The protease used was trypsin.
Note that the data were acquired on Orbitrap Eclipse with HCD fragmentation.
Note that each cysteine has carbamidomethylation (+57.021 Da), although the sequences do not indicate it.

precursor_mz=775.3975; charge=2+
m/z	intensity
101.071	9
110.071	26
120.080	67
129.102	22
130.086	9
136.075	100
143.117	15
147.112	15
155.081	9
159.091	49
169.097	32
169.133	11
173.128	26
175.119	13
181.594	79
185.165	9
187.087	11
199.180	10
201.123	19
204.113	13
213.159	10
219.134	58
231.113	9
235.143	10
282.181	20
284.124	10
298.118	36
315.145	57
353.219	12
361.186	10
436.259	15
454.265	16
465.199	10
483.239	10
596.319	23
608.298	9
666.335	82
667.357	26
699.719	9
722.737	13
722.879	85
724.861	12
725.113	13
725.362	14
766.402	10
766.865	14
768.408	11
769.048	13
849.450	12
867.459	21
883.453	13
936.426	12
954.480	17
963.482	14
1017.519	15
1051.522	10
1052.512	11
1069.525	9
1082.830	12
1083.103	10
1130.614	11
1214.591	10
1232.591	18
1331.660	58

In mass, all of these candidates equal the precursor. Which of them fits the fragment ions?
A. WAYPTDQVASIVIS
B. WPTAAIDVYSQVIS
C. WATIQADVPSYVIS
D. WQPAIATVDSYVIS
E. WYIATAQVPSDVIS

Choose D, WQPAIATVDSYVIS.

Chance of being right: 99%
Annotated peaks: 101.071 is imm. Q, 136.075 is imm. Y, 159.091 is imm. W, 169.097 is PA internal, 185.165 is VI-28 internal, 201.123 is y2-18, 213.159 is VI internal, 219.134 is y2, 282.181 is PAI internal, 298.118 is b2-17, 315.145 is b2, 353.219 is PAIA internal, 454.265 is PAIAT internal, 465.199 is VDSY internal, 483.239 is b4, 596.319 is b5, 667.357 is b6, 766.402 is parent-18^2+, 768.408 is b7, 849.450 is b8-18, 867.459 is b8, 883.453 is y8, 954.480 is y9, 1051.522 is b10-18, 1052.512 is b10-17, 1069.525 is b10, 1214.591 is b11-18, 1232.591 is b11, 1331.660 is b12